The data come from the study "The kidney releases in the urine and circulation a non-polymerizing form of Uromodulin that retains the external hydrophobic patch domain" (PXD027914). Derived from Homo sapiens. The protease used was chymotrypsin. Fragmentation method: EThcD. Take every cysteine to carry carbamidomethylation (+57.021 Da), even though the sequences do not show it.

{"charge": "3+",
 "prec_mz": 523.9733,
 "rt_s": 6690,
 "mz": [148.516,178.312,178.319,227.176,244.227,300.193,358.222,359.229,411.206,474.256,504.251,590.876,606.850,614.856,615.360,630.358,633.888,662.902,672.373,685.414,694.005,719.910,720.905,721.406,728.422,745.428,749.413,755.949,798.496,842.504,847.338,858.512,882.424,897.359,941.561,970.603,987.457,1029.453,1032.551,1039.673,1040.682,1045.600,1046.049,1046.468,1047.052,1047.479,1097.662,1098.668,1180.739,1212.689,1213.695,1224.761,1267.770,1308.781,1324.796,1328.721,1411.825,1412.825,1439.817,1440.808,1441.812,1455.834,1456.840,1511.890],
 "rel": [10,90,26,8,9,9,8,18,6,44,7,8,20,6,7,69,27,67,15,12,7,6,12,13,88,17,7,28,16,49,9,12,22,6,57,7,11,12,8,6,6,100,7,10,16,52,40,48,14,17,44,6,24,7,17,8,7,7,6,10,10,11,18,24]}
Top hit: LLDDRVIKLPSGML [0.99]
Mods: none
Precursor mass error: +1.3 ppm
Bond coverage: 13 of 13
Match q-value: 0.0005
Organism: Homo sapiens
Precursor neutral mass: 1568.898 Da
Residues the ladder does not order: none
Identified fragments: 504.251 is y(5); 745.428 is y(7); 858.512 is y(8); 614.856 is y(11)²⁺; 672.373 is y(12)²⁺; 941.561 is z(9); 1097.662 is z(10); 1212.689 is z(11); 606.850 is z(11)²⁺; 1440.808 is z(13); 720.905 is z(13)²⁺; 227.176 is b(2); 719.910 is b(13)²⁺; 359.229 is c(3); 474.256 is c(4); 630.358 is c(5); 842.504 is c(7); 970.603 is c(8); 1180.739 is c(10); 590.876 is c(10)²⁺; 1267.770 is c(11); 1324.796 is c(12); 662.902 is c(12)²⁺; 1455.834 is c(13); 728.422 is c(13)²⁺; 1098.668 is z(10)+H; 1213.695 is z(11)+H; 1328.721 is z(12)+H; 1441.812 is z(13)+H; 358.222 is c(3)-H; 615.360 is y(11)²⁺ iso1; 721.406 is z(13)²⁺ iso1; 1456.840 is c(13) iso1